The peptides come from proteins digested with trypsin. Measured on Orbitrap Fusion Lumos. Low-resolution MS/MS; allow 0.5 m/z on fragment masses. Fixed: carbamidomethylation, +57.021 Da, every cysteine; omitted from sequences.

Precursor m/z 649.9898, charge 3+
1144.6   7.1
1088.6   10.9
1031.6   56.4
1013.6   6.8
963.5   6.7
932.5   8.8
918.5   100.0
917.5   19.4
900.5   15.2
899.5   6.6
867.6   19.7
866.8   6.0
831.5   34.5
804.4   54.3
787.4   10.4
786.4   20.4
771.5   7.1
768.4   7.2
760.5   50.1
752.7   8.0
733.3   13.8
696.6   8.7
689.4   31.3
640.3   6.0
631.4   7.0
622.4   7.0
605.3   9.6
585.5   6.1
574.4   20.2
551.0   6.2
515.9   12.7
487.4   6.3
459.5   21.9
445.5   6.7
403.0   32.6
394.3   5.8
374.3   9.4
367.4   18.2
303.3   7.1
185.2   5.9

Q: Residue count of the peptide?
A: It has 20 residues.

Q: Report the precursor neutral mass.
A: 1946.948 Da, where the mass equals 3 times (m/z − 1.00728).

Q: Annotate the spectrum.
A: y3 303.3, y4 374.3, y5 487.4, y6 574.4, y7 689.4, y8 760.5, y9 831.5, y10 918.5, y11 1031.6, y12 1144.6, b6 605.3, b7 733.3, b7++ 367.4, b8 804.4, b8++ 403.0, b9 917.5, b10++ 515.9, b8-H2O 786.4, b9-H2O 899.5, b9++ or y10++ 459.5, y10-H2O or b9-NH3 900.5

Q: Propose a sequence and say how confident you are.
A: QCASSAQAIISAADSIAAGR
Posterior probability: 99%
Other possibilities: -